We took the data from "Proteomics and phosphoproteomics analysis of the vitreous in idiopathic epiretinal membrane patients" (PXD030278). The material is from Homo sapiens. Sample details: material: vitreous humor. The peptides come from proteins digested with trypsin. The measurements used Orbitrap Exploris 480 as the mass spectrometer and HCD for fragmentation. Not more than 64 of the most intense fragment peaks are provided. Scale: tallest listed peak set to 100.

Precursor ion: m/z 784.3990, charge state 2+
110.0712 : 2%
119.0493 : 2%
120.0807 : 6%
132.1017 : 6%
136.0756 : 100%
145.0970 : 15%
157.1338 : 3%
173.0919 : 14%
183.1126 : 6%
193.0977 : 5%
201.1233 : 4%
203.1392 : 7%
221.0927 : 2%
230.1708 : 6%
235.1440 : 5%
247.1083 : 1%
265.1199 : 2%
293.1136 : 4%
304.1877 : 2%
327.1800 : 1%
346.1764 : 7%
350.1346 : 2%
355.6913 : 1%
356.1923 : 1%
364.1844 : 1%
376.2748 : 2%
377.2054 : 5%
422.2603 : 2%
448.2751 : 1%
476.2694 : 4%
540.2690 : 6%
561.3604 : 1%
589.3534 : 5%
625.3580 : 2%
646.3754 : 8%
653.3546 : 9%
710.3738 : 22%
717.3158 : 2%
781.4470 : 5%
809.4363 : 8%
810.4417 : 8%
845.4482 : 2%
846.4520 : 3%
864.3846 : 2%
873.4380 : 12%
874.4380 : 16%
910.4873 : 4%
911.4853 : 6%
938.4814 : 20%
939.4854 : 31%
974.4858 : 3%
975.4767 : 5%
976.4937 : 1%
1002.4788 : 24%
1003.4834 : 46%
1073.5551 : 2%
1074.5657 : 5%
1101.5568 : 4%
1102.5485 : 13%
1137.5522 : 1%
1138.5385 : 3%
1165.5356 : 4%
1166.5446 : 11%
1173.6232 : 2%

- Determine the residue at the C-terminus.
  L/I = leucine or isoleucine.

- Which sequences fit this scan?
  [+229.1629]-M[+15.9949]YLGYEYVTAI
Est. probability: 99%

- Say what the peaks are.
    132.1017 y1
  136.0756 imm. Y
  203.1392 y2
  230.1708 cleaved tag
  304.1877 y3
  346.1764 int. YVT-H2O
  350.1346 int. GYE
  364.1844 int. YVT
  377.2054 b1
  476.2694 b2-CH4SO
  540.2690 b2
  589.3534 b3-CH4SO
  625.3580 a3
  646.3754 b4-CH4SO
  653.3546 b3
  710.3738 b4
  809.4363 b5-CH4SO
  845.4482 a5
  873.4380 b5
  938.4814 b6-CH4SO
  974.4858 a6
  1002.4788 b6
  1137.5522 a7
  1165.5356 b7